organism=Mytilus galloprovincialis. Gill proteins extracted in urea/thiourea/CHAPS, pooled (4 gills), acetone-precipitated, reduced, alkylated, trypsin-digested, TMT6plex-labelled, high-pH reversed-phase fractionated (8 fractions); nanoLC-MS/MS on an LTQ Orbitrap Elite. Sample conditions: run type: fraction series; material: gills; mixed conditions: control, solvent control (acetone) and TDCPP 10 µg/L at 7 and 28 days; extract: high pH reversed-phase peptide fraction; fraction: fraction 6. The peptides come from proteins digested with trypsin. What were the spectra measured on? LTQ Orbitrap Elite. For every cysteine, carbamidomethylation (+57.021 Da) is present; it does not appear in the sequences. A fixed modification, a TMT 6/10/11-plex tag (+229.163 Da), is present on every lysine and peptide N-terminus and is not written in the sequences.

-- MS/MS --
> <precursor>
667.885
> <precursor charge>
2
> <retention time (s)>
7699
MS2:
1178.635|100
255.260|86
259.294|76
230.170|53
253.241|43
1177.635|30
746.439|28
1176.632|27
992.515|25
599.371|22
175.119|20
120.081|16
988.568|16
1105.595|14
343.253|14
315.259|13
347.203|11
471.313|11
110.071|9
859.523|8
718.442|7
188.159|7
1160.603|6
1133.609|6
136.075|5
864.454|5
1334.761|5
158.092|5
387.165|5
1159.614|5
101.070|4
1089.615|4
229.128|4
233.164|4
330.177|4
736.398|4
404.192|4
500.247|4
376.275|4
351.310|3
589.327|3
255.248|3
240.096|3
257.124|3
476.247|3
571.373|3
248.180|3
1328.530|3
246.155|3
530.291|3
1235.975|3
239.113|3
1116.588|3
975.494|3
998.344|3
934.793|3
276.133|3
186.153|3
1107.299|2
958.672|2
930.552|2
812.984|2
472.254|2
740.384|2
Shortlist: {"IQQFIETAR": "confident"}
Modified residues: only the fixed ones; Monoisotopic mass: 1333.7557 Da; Backbone bonds with an ion: 8 of 8; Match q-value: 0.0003; Source protein: Uncharacterized protein (MGAL_10B044412, A0A8B6G8X5); Position in protein: 200-208; Species: Mytilus galloprovincialis
Matched peaks:
intact tag: 230.170
b4: 746.439
y8: 992.515
b3: 599.371
y1: 175.119
imm. F: 120.081
b6: 988.568
b1: 343.253
a1: 315.259
y3: 347.203
b2: 471.313
b5: 859.523
a4: 718.442
y7: 864.454
parent: 1334.761
y1-NH3: 158.092
imm. Q: 101.070
b7: 1089.615
y2-NH3: 229.128
y3-NH3: 330.177
y6: 736.398
internal QQF: 404.192
y5: 589.327
y4: 476.247
a3: 571.373
y2: 246.155
y8-NH3: 975.494